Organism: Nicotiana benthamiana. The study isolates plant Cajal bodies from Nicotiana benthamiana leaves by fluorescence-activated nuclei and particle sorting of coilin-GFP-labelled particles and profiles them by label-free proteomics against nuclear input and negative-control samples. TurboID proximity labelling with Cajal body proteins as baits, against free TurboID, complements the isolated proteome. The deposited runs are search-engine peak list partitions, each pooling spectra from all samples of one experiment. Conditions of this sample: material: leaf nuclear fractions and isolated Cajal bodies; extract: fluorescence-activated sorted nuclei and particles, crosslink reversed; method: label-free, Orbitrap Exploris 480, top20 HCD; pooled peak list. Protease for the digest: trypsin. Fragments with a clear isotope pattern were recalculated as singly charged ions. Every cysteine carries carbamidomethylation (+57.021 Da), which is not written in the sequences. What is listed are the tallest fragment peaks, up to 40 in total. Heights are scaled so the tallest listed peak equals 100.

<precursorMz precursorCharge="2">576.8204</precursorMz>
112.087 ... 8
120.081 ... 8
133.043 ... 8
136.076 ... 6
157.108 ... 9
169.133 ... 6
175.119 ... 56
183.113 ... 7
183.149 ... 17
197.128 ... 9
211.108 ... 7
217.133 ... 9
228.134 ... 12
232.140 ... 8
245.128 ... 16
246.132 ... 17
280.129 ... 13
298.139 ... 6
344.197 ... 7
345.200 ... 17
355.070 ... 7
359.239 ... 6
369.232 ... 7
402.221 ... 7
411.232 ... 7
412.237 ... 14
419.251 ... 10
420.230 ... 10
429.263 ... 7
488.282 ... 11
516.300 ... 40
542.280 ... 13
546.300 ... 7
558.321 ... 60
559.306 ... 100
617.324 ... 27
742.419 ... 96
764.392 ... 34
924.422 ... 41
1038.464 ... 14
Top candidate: (ac)-ASPIPVVQSGR - moderate
Measured neutral mass: 1151.626 Da
Matched peaks:
112.087 R-NH3 immonium
157.108 y1-H2O
175.119 y1
232.140 y2
280.129 b3-H2O
298.139 b3
419.251 y8-H2O++
546.300 y5
742.419 y7